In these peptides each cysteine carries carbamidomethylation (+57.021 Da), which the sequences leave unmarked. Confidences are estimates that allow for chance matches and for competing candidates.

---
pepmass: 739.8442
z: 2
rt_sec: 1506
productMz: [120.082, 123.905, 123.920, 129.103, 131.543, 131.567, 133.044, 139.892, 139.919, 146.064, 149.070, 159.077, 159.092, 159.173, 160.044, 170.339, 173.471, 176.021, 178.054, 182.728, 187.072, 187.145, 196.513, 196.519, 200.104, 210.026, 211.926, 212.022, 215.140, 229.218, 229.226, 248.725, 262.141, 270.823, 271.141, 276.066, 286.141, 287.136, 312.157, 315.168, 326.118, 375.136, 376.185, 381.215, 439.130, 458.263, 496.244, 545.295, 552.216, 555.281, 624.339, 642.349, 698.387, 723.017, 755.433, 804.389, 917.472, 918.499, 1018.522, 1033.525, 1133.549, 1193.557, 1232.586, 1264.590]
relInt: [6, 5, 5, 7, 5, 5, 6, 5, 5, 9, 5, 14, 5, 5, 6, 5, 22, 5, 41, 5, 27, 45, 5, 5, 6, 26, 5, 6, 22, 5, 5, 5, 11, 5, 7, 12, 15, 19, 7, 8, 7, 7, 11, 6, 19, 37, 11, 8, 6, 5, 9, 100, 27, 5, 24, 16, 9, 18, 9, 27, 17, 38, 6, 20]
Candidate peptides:
1. DAVCDYLPSPVDK (prob. 99%)
Modified residues: only the fixed ones | Chemical formula: C64H99N15O23S | Error: -1.4 ppm | Bonds covered: 9 of 12 | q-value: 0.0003 | From protein: Elongation factor G (fusA, Q1Q141) | Residues: 271-283 | Specificity: one end was not made by the enzyme | Order not fixed by the main ion series: D1-A2, P10-V11, D12-K13
Peak annotations: 129.103: y1-H2O, 133.044: immonium C(cam), 159.077: a2, 187.072: b2, 262.141: y2, 286.141: b3, 312.157: int. PVD, 375.136: int. VCD, 381.215: int. PSPV, 439.130: int. CDY, 458.263: y4, 496.244: int. PSPVD, 545.295: y5, 552.216: int. CDYL, 624.339: y6-H2O, 642.349: y6, 755.433: y7, 918.499: y8, 1033.525: y9, 1193.557: y10

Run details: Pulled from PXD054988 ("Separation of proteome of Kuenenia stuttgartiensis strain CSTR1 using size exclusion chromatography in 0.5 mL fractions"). The specimen is from Candidatus Kuenenia stuttgartensis. Sample conditions: run type: fraction series; strain: CSTR1; material: cell extract; extract: size exclusion fraction F17 (0.5 mL); fraction: F17. The peptides come from proteins digested with trypsin. Acquired on Orbitrap Fusion with HCD.